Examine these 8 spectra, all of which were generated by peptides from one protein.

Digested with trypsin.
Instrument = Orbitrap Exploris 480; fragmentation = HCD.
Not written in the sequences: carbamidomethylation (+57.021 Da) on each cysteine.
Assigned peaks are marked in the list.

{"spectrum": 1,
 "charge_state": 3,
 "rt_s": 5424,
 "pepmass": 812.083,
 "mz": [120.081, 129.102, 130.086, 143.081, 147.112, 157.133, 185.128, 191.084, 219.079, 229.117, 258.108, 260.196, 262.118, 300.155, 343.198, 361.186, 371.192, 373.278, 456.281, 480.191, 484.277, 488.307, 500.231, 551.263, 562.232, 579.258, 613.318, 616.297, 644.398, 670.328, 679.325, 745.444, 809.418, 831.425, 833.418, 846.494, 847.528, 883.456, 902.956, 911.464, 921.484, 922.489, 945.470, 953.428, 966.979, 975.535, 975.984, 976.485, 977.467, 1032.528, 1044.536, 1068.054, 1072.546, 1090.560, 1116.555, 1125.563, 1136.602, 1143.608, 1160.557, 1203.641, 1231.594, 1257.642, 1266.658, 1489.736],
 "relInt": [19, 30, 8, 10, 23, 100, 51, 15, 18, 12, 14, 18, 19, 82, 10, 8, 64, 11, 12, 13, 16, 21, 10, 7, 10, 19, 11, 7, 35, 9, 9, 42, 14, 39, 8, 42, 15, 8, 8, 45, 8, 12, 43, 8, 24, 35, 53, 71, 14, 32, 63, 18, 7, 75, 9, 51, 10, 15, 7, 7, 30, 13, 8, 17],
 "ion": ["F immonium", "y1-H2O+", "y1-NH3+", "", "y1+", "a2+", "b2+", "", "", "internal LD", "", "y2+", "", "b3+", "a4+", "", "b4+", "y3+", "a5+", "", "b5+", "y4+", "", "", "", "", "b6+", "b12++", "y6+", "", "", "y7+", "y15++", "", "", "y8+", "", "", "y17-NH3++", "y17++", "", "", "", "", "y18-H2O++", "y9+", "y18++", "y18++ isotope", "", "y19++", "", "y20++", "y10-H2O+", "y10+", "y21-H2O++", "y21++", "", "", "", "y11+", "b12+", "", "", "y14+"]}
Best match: ALDALEGFKGDNIDETTGVDIIK
Confidence: high
Close rivals: none

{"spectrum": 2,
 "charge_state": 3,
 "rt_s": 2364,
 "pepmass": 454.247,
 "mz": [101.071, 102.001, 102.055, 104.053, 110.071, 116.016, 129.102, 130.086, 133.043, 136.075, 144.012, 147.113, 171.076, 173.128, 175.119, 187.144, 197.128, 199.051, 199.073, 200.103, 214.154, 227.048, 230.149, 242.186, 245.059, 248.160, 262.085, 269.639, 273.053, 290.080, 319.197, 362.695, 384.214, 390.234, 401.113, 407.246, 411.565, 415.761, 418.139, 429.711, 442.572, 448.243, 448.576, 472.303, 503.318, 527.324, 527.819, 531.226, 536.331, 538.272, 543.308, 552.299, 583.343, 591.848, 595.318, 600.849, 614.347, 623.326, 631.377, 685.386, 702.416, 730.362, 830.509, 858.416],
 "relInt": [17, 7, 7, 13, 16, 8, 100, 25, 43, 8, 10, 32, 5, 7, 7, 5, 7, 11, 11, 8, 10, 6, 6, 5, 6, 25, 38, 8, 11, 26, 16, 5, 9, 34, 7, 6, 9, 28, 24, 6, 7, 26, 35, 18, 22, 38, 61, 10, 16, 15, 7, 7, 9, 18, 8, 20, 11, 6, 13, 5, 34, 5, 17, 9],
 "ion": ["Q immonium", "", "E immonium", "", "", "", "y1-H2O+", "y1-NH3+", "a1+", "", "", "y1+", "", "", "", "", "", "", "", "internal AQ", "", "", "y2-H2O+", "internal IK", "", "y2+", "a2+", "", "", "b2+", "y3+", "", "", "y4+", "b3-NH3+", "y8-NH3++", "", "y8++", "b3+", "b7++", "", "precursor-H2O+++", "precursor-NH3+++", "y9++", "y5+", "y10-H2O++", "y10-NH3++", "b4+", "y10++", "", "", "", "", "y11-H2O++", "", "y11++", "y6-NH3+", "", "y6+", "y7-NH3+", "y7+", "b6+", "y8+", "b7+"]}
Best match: CEQIKAQIAATK
Confidence: high
Close rivals: none

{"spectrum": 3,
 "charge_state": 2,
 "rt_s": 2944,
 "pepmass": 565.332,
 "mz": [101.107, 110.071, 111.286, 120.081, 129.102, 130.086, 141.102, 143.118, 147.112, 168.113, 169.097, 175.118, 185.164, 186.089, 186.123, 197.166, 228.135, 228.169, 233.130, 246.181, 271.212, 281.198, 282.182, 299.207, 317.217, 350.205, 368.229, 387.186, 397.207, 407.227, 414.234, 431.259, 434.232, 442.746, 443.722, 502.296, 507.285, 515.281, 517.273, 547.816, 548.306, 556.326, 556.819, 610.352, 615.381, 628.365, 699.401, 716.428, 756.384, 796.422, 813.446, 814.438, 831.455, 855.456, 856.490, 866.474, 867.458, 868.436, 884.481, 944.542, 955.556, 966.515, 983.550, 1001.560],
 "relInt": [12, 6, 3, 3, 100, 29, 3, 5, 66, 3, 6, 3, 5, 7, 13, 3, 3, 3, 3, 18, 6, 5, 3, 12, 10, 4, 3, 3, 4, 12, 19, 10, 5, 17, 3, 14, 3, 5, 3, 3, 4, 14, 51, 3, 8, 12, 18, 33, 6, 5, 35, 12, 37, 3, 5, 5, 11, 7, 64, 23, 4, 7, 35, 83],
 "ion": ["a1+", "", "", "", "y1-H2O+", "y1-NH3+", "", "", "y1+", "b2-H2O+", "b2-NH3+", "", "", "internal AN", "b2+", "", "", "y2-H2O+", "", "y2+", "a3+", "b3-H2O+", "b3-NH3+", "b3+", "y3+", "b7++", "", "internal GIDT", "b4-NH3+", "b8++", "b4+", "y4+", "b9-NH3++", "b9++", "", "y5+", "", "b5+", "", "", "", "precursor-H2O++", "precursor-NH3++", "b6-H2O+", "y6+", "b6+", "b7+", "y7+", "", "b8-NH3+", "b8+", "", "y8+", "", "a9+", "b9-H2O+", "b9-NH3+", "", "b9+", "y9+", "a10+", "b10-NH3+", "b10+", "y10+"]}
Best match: KGIDTLANAVK
Confidence: high
Close rivals: none

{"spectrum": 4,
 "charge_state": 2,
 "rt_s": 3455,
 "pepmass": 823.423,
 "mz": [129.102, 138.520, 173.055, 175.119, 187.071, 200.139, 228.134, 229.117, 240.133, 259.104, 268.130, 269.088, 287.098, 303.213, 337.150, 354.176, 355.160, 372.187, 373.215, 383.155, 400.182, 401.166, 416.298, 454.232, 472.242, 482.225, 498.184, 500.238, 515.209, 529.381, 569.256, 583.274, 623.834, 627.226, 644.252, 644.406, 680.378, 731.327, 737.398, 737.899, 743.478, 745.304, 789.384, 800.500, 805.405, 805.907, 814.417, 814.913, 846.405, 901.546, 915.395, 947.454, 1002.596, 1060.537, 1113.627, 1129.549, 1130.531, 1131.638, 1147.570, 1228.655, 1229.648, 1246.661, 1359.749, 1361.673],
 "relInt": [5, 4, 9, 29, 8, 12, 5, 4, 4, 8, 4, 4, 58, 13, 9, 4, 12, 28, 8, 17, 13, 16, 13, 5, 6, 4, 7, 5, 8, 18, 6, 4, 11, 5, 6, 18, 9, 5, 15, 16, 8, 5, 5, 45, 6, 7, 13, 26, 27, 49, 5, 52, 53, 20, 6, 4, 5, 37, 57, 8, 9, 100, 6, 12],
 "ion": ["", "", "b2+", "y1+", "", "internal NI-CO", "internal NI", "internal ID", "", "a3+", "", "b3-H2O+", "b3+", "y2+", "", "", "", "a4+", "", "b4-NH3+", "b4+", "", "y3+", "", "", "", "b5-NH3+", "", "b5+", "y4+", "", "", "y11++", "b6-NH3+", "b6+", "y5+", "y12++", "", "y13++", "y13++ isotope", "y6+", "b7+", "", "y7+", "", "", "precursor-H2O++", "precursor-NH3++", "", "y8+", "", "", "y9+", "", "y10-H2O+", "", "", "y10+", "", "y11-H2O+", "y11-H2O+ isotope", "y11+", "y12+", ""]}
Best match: GDNIDETTGVDIIKR
Confidence: high
Close rivals: none
Likely also present: EGVDVSITGNSTNPTR (2+), giving 187.071 is b2+, 401.166 is b4+, 500.238 is b5+, 789.384 is y7+, 846.405 is y8+, 947.454 is y9+, 1060.537 is y10+, 1147.570 is y11+, 1361.673 is y13+

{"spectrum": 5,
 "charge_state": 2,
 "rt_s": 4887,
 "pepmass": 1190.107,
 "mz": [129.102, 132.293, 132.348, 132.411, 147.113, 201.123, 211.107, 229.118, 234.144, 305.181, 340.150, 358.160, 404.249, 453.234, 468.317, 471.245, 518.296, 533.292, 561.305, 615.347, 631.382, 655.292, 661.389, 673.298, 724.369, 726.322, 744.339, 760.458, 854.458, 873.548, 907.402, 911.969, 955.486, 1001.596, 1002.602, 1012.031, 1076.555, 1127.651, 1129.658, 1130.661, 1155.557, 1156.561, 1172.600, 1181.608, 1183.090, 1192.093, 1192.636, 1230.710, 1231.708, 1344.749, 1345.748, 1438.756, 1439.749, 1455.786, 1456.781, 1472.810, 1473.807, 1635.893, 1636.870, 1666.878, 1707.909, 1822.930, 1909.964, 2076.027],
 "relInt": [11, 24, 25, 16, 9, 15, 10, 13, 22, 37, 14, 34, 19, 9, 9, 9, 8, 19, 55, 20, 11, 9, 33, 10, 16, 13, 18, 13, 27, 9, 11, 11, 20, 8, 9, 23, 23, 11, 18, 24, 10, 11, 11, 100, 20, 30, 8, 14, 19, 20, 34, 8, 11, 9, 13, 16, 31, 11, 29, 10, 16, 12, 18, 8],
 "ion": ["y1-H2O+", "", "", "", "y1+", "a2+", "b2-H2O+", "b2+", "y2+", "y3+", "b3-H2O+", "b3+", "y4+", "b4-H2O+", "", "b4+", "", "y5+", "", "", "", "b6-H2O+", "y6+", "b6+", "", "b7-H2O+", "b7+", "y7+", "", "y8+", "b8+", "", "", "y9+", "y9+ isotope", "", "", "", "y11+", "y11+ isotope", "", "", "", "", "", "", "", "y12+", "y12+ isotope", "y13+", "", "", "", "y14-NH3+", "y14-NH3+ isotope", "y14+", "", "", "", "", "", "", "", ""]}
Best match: EVELSDAYQNTGAQLVKEVASK
Confidence: high
Close rivals: none

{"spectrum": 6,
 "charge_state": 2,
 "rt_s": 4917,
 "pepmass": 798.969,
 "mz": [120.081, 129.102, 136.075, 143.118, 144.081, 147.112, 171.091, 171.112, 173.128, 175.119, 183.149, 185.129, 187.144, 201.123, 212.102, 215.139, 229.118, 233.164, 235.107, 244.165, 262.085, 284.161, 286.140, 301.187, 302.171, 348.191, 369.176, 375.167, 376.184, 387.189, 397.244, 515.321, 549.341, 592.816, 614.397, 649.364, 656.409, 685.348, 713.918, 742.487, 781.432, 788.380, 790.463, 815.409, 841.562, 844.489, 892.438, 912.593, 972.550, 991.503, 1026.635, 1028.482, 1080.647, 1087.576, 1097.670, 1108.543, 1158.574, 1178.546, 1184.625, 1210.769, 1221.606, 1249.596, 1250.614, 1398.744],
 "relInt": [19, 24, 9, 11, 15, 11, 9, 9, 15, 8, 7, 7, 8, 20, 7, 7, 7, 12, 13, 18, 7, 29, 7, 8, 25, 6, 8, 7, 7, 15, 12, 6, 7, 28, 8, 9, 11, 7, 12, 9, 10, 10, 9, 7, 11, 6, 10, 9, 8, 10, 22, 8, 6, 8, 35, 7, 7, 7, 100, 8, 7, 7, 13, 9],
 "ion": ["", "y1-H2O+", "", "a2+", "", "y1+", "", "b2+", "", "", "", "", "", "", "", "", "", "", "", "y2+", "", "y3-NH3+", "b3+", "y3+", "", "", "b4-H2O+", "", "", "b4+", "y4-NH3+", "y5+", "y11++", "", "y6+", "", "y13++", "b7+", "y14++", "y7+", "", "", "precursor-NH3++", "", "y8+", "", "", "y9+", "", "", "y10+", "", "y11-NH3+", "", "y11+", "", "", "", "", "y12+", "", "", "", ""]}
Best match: GIDTLANAVKVTLGPK
Confidence: high
Close rivals: none

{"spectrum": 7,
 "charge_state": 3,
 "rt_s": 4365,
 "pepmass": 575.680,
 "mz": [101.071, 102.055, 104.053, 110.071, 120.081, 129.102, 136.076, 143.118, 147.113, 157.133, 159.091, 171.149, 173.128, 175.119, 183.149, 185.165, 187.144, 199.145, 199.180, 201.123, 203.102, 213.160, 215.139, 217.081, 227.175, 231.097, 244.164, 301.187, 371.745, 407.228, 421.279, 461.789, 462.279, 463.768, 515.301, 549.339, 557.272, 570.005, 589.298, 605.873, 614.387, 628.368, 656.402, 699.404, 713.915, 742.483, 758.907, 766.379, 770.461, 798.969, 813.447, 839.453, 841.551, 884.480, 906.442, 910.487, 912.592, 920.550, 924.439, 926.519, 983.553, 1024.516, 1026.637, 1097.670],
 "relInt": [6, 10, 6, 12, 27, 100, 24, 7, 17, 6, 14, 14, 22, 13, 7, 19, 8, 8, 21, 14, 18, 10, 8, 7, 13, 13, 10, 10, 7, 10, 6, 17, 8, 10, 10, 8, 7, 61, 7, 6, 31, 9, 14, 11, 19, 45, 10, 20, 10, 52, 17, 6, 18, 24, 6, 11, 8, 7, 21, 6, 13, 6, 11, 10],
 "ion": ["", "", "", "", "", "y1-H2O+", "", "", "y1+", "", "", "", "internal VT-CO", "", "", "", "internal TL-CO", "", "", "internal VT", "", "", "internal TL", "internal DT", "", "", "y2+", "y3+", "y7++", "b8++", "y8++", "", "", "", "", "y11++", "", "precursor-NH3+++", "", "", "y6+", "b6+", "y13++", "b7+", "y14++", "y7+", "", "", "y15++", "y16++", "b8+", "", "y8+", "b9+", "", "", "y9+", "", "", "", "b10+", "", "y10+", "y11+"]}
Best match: KGIDTLANAVKVTLGPK
Confidence: high
Close rivals: none

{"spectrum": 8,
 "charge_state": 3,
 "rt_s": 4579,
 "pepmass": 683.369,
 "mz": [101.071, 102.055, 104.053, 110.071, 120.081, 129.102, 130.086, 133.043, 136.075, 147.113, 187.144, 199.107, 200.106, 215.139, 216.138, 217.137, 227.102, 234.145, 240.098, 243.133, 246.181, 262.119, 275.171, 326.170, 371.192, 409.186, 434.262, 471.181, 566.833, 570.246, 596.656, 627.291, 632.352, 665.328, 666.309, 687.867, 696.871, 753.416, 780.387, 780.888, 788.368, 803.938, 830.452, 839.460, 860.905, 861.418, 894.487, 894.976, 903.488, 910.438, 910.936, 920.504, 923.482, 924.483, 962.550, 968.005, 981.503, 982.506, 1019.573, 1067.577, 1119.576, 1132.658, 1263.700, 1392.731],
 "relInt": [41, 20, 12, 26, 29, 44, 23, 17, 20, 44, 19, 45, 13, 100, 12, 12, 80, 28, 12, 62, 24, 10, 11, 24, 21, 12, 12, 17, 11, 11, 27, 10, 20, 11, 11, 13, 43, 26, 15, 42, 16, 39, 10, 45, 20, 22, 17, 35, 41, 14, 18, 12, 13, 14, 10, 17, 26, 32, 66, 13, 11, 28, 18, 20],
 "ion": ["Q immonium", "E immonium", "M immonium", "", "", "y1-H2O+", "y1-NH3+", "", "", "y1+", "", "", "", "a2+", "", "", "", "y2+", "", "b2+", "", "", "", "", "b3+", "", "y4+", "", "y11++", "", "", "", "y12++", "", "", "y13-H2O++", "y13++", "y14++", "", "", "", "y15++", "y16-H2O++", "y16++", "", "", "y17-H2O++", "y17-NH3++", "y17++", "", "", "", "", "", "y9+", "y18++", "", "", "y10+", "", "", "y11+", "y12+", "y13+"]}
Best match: LEQATIEMLGTADKITVSK
Confidence: high
Close rivals: none

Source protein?
Chaperonin GroEL (groL, A0A414L7M1, Bacteroides intestinalis).

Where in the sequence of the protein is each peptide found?
KGIDTLANAVK (17-27), KGIDTLANAVKVTLGPK (17-33), GIDTLANAVKVTLGPK (18-33), EVELSDAYQNTGAQLVKEVASK (58-79), LEQATIEMLGTADKITVSK (309-327), CEQIKAQIAATK (346-357), ALDALEGFKGDNIDETTGVDIIK (422-444), GDNIDETTGVDIIKR (431-445).

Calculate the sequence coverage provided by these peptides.
94 of 545 residues (17%).